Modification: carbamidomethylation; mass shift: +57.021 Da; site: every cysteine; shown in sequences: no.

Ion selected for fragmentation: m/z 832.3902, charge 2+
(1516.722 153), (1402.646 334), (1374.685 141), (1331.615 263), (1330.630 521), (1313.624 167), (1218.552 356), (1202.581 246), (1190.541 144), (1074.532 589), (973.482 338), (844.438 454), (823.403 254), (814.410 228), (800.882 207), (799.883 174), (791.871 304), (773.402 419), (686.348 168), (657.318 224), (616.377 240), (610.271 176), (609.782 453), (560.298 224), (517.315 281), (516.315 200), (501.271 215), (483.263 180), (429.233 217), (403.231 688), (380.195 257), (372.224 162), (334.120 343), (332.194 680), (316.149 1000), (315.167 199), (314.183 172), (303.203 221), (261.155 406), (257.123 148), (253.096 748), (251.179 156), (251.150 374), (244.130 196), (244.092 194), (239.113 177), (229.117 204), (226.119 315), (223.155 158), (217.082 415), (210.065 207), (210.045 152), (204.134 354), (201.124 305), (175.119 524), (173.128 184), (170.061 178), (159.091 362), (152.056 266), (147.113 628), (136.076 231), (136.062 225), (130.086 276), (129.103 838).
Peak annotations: {"y1 +R": 175.119, "y4 +THF": 560.298, "y7 +GGV": 773.402, "y8 +A": 844.438, "y9 +E": 973.482, "y10 +T": 1074.532, "y11 +Q": 1202.581, "y12 +Q": 1330.630, "b2 +WM(+15.99)": 334.120, "y12-NH3": 1313.624, "y12-NH3++": 657.318, "internal GGVT": 315.167, "immonium W": 159.091}
Match: WM(+15.99)QQTEAGGVTHFR (99%)
Modified residues: oxidation on M2
Precursor error: +5.1 ppm
Share of listed intensity explained: 23%
Bond coverage: 8 of 13
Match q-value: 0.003
Protein: Pre-mRNA-splicing factor 8 homolog (prp-8, P34369)
Protein positions: 1334-1347
Neutral mass: 1662.766 Da
Stretches of unproven order: W1-M2, G8-V10, T11-F13

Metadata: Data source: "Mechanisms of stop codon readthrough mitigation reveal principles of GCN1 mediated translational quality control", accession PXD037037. Species listed for the study: Caenorhabditis elegans and Homo sapiens. Protease used: trypsin. Data were collected with HCD fragmentation on Q Exactive HF.